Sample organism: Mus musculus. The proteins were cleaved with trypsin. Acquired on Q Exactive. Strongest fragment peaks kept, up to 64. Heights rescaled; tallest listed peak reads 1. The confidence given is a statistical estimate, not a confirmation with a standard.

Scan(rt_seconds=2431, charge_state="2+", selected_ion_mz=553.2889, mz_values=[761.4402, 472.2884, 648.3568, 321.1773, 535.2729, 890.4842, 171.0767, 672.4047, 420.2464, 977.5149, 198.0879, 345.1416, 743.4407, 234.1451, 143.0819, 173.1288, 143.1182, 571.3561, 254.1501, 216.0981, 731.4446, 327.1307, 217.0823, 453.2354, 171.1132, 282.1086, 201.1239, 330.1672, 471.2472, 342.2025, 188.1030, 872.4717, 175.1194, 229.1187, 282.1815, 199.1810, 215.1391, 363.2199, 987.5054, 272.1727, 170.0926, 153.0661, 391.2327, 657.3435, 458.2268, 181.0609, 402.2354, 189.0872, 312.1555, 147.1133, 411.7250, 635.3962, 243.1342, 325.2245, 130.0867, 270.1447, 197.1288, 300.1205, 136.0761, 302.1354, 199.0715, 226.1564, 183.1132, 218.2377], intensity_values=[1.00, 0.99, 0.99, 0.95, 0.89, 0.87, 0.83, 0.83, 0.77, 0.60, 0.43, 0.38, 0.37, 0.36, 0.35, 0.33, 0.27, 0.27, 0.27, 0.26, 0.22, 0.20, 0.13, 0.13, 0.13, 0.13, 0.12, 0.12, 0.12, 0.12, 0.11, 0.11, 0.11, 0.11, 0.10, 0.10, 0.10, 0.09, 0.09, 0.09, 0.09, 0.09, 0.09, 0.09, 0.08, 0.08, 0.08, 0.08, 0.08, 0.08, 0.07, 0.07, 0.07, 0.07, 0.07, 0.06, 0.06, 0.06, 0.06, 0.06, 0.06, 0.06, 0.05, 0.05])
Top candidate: [Carbamidomethyl]-ASEIIDVSSK (90%)
Modified residues: carbamidomethylation on the N-terminus | Monoisotopic mass: 1104.5663 Da | Error: -2.7 ppm | Cleavages seen: 9 of 9 | Organism: Mus musculus | Observed mass: 1104.563 Da | Residues whose order the peaks leave open: none
Assigned peaks:
147.1133: y1+
234.1451: y2+
321.1773: y3+
420.2464: y4+
535.2729: y5+
648.3568: y6+
761.4402: y7+
890.4842: y8+
977.5149: y9+
216.0981: b2+
345.1416: b3+
458.2268: b4+
130.0867: y1-NH3+
402.2354: y4-H2O+
872.4717: y8-H2O+
198.0879: b2-H2O+
327.1307: b3-H2O+
188.1030: a2+
189.0872: internal SE-CO
199.0715: internal SE-H2O
201.1239: internal ID-CO
215.1391: internal EI-CO
217.0823: internal SE
229.1187: internal ID
243.1342: internal EI
302.1354: internal DVS
312.1555: internal SEI-H2O
330.1672: internal SEI
342.2025: internal IID
471.2472: internal EIID